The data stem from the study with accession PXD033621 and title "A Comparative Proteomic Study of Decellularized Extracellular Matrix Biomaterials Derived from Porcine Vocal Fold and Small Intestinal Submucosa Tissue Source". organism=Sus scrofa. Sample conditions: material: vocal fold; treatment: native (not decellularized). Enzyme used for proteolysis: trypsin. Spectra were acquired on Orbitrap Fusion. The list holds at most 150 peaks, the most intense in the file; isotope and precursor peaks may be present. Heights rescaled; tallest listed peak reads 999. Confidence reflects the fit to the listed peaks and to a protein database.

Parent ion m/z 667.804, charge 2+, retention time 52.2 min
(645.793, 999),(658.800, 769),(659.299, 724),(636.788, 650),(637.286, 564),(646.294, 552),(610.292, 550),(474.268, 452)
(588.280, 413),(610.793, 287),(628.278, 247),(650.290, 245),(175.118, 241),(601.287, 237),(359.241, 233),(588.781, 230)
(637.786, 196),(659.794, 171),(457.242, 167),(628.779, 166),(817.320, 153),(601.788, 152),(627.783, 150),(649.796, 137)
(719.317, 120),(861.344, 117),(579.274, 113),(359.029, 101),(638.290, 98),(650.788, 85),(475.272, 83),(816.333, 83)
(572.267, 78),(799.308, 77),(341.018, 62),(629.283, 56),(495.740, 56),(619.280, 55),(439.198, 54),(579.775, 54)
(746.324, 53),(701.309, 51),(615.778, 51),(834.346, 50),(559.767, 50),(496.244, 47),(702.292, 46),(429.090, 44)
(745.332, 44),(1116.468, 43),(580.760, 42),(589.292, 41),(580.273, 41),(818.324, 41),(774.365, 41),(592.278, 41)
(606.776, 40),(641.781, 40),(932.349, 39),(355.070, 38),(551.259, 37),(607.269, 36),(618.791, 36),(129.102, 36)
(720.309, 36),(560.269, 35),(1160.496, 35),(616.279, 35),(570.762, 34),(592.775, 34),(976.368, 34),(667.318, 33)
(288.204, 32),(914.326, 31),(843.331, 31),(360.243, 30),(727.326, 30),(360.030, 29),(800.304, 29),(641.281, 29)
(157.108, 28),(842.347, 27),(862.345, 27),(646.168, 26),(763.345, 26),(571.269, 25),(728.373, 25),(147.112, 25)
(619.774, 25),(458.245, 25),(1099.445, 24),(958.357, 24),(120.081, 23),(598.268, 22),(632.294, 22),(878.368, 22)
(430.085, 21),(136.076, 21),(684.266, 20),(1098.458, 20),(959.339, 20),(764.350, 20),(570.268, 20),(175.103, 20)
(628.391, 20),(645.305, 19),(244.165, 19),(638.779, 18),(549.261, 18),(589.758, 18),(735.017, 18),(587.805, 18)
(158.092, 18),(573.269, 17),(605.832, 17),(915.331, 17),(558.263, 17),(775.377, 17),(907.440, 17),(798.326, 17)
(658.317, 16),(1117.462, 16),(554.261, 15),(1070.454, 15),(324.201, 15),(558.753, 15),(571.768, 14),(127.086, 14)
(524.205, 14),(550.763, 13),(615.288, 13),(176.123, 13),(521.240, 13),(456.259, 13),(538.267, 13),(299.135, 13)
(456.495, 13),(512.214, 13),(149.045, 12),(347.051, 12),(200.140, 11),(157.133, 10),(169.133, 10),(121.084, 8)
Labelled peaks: none made
Proposed sequence: none found
Neutral mass: 1333.593 Da